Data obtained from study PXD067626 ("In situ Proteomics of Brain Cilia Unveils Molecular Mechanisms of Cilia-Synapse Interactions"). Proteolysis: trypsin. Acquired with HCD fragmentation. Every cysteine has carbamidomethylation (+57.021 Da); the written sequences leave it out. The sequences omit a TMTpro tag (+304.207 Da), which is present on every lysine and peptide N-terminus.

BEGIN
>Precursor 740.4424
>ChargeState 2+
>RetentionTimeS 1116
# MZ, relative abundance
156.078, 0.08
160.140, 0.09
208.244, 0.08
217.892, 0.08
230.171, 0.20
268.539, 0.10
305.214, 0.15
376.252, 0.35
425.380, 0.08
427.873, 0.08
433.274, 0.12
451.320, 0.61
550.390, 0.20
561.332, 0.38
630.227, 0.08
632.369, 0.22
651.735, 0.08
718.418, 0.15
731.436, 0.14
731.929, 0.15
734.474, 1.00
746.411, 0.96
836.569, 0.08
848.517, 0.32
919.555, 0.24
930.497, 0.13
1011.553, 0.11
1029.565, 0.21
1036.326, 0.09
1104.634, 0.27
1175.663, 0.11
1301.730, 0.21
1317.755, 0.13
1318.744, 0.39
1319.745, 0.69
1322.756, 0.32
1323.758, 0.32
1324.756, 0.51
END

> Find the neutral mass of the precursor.
The value is 1478.870 Da, the product of (m/z − 1.00728) and 2.

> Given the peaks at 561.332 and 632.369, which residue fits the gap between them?
Gap: 71.037 | Match: alanine (A) | Residue mass: 71.037

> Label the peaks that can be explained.
y(1) 451.320
y(2) 550.390
y(4) 734.474
y(5) 848.517
y(6) 919.555
y(8) 1104.634
b(1) 376.252
b(2) 433.274
b(3) 561.332
b(4) 632.369
b(5) 746.411
b(7) 930.497
b(8) 1029.565
b(8)-18 1011.553
a(5) 718.418
prec-18^2 731.436
prec-17^2 731.929
tag ion 305.214

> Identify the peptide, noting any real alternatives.
1) AGQANPSVK [99%]